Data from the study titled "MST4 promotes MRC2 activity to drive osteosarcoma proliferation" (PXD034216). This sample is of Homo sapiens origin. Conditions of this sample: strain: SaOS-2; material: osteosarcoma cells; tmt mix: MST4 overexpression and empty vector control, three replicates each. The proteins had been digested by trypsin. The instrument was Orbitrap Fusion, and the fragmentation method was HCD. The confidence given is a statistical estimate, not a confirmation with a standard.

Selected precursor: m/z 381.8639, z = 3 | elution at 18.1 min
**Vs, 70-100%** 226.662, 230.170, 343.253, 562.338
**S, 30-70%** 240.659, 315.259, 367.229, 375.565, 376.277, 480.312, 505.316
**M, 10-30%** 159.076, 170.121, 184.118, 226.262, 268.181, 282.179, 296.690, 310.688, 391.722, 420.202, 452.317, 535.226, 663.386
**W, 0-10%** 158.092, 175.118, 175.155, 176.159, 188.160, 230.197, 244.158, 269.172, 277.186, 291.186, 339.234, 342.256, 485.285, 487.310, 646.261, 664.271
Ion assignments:
230.170,intact tag
240.659,b2²⁺
480.312,b2
367.229,b1
452.317,a2
420.202,y4
535.226,y5
184.118,b1²⁺
339.234,a1
664.271,y6
175.118,y1
646.261,y6-H2O
158.092,y1-NH3
Best hit: (+229.16)-HIEDGMGR
How sure: probable, 95%
Runners-up: none found
Mods: a TMT 6/10/11-plex tag on the N-terminus | Elemental formula: C44[13C]4H79N14[15N]O15S | Mass error: -0.6 ppm | Share of listed intensity explained: 33% | Protein's organism: Homo sapiens | Precursor neutral mass: 1142.570 Da | Order not shown by the fragments: G5-G7